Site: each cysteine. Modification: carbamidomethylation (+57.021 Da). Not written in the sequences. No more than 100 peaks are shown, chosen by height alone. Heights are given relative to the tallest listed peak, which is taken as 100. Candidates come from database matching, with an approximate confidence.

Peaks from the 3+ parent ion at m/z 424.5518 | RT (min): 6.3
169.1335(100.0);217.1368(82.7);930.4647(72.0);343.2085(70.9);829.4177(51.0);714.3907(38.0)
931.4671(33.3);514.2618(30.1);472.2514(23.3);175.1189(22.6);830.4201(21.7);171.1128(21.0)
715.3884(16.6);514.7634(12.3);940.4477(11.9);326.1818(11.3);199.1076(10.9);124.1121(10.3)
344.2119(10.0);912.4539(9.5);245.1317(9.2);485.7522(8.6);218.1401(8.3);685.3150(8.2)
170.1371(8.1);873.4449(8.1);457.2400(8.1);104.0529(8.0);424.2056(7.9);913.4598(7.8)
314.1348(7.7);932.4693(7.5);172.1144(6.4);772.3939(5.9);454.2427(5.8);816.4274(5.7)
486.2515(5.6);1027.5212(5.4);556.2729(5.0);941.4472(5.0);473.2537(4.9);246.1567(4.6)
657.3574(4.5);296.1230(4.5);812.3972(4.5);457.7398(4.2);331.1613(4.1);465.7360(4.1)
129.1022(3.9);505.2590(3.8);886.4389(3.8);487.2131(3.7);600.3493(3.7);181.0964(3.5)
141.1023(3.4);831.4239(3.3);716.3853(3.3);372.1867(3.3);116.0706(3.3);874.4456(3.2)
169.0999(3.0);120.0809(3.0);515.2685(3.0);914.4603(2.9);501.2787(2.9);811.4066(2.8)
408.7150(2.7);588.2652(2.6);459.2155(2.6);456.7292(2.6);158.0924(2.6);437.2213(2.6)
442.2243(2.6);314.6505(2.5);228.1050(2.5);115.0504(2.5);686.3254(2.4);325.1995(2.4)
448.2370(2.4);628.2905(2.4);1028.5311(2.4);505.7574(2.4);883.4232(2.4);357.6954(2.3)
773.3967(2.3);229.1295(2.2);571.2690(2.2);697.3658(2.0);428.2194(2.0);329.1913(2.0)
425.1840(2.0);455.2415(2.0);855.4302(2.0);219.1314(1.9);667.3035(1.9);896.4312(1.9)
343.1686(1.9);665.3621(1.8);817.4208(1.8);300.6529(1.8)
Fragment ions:
a2	217.1368
y7	930.4647
y3	343.2085
y6	829.4177
y5	714.3907
y7 isotope	931.4671
y8^2	514.2618
y4	472.2514
y1	175.1189
y6 isotope	830.4201
int. PT-CO	171.1128
y5 isotope	715.3884
y8^2 isotope	514.7634
y3-NH3	326.1818
int. PT	199.1076
y3 isotope	344.2119
y7-H2O	912.4539
b2	245.1317
a2 isotope	218.1401
int. PTDK[GG]E	685.3150
imm(M)	104.0529
y7-H2O isotope	913.4598
int. PTD	314.1348
y7 2nd isotope	932.4693
int. PT-CO isotope	172.1144
y4-H2O	454.2427
y8	1027.5212
int. PTDK[GG]	556.2729
y4 isotope	473.2537
y2	246.1567
int. PTD-H2O	296.1230
y6-NH3	812.3972
y7^2	465.7360
y8-H2O^2	505.2590
int. DK[GG]E	487.2131
int. PT-H2O	181.0964
y6 2nd isotope	831.4239
y5 2nd isotope	716.3853
int. K[GG]E	372.1867
y8^2 2nd isotope	515.2685
y7-H2O 2nd isotope	914.4603
y6-H2O	811.4066
int. TDK[GG]E	588.2652
y7-H2O^2	456.7292
y1-NH3	158.0924
y3-H2O	325.1995
y8 isotope	1028.5311
y8-H2O^2 isotope	505.7574
y5^2	357.6954
y2-NH3	229.1295
y9-NH3^2	571.2690
y5-NH3	697.3658
y4-H2O isotope	455.2415
Putative peptide: IMPTDK[GG]EPAR (near certain)
Precursor error: -0.3 ppm
Protein match: Sodium-coupled neutral amino acid transporter 3 (Slc38a3, Q9DCP2)
Residues: 456-465
Protein's organism: Mus musculus
Residues whose order the peaks leave open: I1-M2

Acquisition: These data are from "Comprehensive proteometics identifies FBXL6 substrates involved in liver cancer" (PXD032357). The biological material was derived from Mus musculus. Experimental condition: material: liver tissue; health: normal tissue. For digestion, trypsin was used. Fragmentation was carried out by HCD, with Orbitrap Fusion as the instrument.